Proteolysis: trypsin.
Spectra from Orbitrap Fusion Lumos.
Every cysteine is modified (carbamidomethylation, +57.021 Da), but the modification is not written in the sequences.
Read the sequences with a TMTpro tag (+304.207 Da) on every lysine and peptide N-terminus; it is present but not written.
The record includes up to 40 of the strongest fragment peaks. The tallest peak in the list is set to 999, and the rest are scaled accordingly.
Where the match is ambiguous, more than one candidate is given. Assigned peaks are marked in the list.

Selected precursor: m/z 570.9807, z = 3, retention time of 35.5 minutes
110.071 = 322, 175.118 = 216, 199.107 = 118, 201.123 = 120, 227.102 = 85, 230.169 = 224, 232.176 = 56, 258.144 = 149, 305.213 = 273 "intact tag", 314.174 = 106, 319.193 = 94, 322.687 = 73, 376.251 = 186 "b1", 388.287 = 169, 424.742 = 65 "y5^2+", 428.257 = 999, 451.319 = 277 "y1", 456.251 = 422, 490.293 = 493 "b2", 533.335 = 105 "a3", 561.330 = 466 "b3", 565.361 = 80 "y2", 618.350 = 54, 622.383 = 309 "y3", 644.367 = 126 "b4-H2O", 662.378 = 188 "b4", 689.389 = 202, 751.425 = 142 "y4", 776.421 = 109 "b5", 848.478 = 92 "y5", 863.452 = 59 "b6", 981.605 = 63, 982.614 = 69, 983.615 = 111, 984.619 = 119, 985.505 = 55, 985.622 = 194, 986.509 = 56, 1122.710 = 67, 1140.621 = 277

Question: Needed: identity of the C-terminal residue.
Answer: It is lysine (K).

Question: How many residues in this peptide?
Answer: Number of residues: 11.

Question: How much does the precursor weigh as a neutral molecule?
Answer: Taking the proton mass 1.00728 off the m/z and then multiplying by 3 gives 1709.920 Da.

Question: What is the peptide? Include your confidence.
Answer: ANATNSPEGNK [firm, 99%]

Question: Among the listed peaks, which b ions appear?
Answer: b1, b2, b3, b4, b5 and b6.